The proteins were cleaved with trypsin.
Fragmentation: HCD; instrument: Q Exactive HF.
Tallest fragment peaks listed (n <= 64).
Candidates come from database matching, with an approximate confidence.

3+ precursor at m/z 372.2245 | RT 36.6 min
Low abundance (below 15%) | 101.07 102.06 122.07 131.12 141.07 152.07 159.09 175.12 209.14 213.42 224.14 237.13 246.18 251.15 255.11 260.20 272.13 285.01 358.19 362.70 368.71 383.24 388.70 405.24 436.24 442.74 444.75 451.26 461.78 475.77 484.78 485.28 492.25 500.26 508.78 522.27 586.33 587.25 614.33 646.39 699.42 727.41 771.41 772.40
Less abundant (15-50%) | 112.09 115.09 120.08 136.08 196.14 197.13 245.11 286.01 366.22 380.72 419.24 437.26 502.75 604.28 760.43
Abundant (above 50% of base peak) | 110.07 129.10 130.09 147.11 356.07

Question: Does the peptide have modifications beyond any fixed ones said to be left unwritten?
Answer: None.

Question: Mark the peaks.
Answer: 147.11 (y1), 260.20 (y2), 646.39 (y5), 760.43 (y6), 380.72 (y6^2+), 437.26 (y7^2+), 484.78 (b8^2+), 129.10 (y1-H2O), 130.09 (y1-NH3), 224.14 (b2-H2O), 451.26 (b4-H2O), 368.71 (b6-H2O^2+), 419.24 (b7-H2O^2+), 475.77 (b8-H2O^2+), 101.07 (a1), 366.22 (p-H2O^3+), 102.06 (Imm-E), 112.09 (Imm-R-NH3)

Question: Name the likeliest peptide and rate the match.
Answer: QLLNERTLK [0.99]

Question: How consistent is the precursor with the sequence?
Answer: Computed m/z 372.2241, giving +1.0 ppm error.

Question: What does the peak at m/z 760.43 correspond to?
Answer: The peak at m/z 760.43 is assigned to y6, which represents the last 6 residues (NERTLK), charge 1+.